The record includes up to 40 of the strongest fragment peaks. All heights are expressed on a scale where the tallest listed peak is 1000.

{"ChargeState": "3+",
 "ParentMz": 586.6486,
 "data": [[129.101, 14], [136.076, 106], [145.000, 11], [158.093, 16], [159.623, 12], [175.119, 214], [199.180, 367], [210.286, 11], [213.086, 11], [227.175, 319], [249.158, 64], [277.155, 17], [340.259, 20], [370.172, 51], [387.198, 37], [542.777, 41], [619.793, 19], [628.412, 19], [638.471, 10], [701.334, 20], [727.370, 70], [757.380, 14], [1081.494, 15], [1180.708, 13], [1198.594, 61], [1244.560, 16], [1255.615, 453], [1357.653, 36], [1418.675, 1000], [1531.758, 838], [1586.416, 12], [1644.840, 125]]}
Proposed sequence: LLIYGNSNRPSGVPDR (99%)
Molecular formula: C76H124N24O24
Error: +1.1 ppm
Explained intensity: 96%
Backbone bonds with an ion: 9 of 15
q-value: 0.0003
Protein match: Immunoglobulin lambda variable 1-40 (IGLV1-40, P01703)
Position in protein: 67-82
Observed mass: 1756.924 Da
Stretches of unproven order: S7-R9, P10-V13, P14-D15
Fragment ions:
ion	m/z
immonium Y	136.08
y_1-NH3	158.09
y_1	175.12
a_2	199.18
int PD	213.09
b_2	227.18
int IY-CO	249.16
int IY	277.16
b_3	340.26
y_3-NH3	370.17
y_3	387.20
y_10++	542.78
y_12-NH3++	619.79
y_13-NH3++	701.33
y_7	727.37
y_14-H2O++	757.38
y_11	1198.59
y_12	1255.62
y_13	1418.68
y_14	1531.76
y_15	1644.84

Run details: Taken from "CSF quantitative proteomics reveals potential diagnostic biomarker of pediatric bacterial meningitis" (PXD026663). Origin (species): Homo sapiens. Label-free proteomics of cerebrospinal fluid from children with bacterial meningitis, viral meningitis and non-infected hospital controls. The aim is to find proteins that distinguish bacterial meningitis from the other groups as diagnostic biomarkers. Conditions of this sample: material: cerebrospinal fluid. The digestion used trypsin. The mass spectrometer was Q Exactive. Peaks come from MaxQuant's processed lists, in which most multiply charged fragments are given as 1+.